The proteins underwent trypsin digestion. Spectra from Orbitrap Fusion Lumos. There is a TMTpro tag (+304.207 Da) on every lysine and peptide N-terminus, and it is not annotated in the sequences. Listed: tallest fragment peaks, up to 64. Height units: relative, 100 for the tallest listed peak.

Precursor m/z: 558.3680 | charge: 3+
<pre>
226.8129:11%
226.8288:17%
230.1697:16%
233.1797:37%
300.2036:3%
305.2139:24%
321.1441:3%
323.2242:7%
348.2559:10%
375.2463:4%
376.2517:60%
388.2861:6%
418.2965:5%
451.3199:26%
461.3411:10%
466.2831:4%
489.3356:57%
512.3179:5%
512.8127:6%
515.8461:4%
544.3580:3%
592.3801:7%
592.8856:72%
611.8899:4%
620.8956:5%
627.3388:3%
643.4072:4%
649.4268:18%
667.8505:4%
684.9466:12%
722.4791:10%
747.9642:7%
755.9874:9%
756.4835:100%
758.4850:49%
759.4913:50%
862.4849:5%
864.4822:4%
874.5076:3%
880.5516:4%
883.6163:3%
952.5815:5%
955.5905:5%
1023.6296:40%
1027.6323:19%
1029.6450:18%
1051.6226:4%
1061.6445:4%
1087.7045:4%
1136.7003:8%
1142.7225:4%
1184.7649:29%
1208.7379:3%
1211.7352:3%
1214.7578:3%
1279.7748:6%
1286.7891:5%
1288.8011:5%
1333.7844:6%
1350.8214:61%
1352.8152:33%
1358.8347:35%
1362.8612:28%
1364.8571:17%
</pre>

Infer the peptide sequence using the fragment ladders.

The uncharged mass of the precursor at m/z 558.3680 (3+) is 1672.082 Da.

y ladder as read from the C-terminus, with water plus a proton (19.018) as the base:
y1 451.3199: +432.3021 = K(+304.21)
y2 883.6163: +432.2964 = K(+304.21)
y4 1087.7045: +204.0882 = a mass that would fit F + G
y5 1184.7649: +97.0604 = P
Last y ion to whole peptide (MH+): 488.32 = a mass that would fit A + L/I, after taking off the terminal +304.21

b-ion ladder, read starting at the N-terminus, from a single proton (1.007):
b1 376.2517: +375.2444 = A with the terminal +304.21
b2 489.3356: +113.0839 = L/I
b4 643.4072: +154.0716 = a mass that would fit G + P
Delta mass, final b ion to full peptide (MH+ minus water): 1011.67 = a stretch that the mass alone does not identify

b 643.4072 plus y 1087.7045 differs from the neutral mass plus two protons by 57.01 = G
b 643.4072 plus y 883.6163 differs from the neutral mass plus two protons by 147.07 = F

The peptide comes out as ALPGFKK, calculated mass 1672.086 Da. Note that the steps do not separate L from I.

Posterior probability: 99%
What each peak is:
* 592.8856 = y5++
* 376.2517 = b1
* 489.3356 = b2
* 1184.7649 = y5
* 451.3199 = y1
* 305.2139 = whole tag
* 649.4268 = y6++
* 461.3411 = a2
* 348.2559 = a1
* 611.8899 = b6++
* 1087.7045 = y4
* 643.4072 = b4
* 515.8461 = y3++
* 883.6163 = y2
* 544.3580 = y4++